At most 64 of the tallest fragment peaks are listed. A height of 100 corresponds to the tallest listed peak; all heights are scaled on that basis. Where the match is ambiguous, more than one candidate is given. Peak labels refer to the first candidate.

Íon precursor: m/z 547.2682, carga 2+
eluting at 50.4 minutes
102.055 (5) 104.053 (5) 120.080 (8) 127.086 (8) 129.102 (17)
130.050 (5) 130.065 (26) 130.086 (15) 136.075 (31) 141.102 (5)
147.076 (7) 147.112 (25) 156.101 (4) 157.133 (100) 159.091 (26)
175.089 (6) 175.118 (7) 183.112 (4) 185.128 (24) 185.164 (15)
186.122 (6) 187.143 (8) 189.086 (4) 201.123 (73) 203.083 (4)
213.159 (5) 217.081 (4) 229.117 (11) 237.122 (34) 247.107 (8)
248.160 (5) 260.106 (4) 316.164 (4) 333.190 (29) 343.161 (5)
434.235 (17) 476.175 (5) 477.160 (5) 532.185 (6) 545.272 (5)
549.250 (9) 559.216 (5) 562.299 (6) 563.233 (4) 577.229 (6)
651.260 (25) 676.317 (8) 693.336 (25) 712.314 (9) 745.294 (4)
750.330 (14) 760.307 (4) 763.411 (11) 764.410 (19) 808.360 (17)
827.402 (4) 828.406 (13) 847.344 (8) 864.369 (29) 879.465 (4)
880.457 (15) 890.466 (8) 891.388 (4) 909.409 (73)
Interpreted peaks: 104.053 (M immonium) | 129.102 (y1-H2O) | 130.086 (y1-NH3) | 147.112 (y1) | 157.133 (a2) | 159.091 (W immonium) | 185.128 (b2) | 189.086 (internal TD-CO) | 217.081 (internal TD) | 260.106 (internal MQ) | 316.164 (y2-NH3) | 333.190 (y2) | 434.235 (y3) | 476.175 (internal TDMQ) | 545.272 (y4-NH3) | 562.299 (y4) | 693.336 (y5) | 808.360 (y6) | 909.409 (y7)
Candidate sequences:
1. AITDMQTWK, probability 0.99
Mods: none
Formula: C48H76N12O15S
Monoisotopic mass: 1092.5274 Da
Matched intensity: 44%
Cleavages seen: 7 of 8
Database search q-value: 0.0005
Protein match: ATP synthase gamma chain (atpG, Q9KNH4)
Protein's organism: Vibrio cholerae

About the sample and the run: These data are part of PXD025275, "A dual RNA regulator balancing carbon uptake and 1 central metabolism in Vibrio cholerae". Species of origin: Vibrio cholerae O1 biovar El Tor str. N16961. Sample conditions: material: cell lysate immunoprecipitate; genotype: wild type with SPA-tagged vcdP over-expression plasmid; treatment: anti-FLAG pull-down; medium: LB; time: mid-log phase. Protease for the digest: trypsin. Fragmentation: HCD; instrument: Q Exactive Plus.